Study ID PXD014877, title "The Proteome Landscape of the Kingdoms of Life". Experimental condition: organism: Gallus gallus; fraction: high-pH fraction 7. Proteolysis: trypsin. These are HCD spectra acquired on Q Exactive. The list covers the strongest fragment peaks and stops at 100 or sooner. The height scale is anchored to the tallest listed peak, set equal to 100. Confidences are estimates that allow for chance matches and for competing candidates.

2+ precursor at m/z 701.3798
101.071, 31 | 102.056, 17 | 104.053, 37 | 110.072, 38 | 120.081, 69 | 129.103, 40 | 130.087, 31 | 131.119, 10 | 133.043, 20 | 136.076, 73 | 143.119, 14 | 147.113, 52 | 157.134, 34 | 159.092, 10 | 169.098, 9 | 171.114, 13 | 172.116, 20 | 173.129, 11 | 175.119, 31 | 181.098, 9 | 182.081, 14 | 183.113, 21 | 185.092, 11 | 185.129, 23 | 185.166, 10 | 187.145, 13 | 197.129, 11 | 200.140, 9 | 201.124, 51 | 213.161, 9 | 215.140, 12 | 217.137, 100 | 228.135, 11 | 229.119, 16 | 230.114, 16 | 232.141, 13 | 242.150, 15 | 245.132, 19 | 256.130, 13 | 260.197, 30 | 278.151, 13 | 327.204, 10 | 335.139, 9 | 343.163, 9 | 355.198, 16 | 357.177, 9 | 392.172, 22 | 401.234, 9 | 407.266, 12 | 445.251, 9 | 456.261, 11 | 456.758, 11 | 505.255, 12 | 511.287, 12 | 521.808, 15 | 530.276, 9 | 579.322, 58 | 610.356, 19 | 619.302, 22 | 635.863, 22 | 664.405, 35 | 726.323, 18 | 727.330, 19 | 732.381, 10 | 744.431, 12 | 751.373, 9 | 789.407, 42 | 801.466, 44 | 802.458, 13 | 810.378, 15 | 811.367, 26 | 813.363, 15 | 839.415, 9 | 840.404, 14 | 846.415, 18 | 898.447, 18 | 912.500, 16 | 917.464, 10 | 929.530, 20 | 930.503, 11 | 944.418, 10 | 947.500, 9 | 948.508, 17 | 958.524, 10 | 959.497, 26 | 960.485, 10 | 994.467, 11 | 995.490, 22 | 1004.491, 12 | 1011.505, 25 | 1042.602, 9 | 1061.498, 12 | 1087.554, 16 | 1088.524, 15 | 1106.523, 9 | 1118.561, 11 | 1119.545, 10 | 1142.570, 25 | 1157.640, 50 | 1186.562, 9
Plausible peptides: {"MLDLQHGSLFLK": 0.99}
PTMs: none; Chemical formula: C64H104N16O17S; Monoisotopic mass: 1400.7486 Da; Error: -2.5 ppm; Cleavages seen: 9 of 11; Termini: one end was not made by the enzyme
Fragment assignments:
a2: 217.137
imm(F): 120.081
y10(2+): 579.322
y1: 147.113
y10: 1157.640
y7: 801.466
y1-H2O: 129.103
imm(H): 110.072
imm(M): 104.053
y6: 664.405
imm(Q): 101.071
y1-NH3: 130.087
y2: 260.197
b10: 1142.570
b9: 995.490
y11(2+): 635.863
y8: 929.530
b2: 245.132
y8-NH3: 912.500
y9(2+): 521.808
y3: 407.266
y8-NH3(2+): 456.758
y8-H2O(2+): 456.261
y7(2+): 401.234
y9: 1042.602
int DLQ: 357.177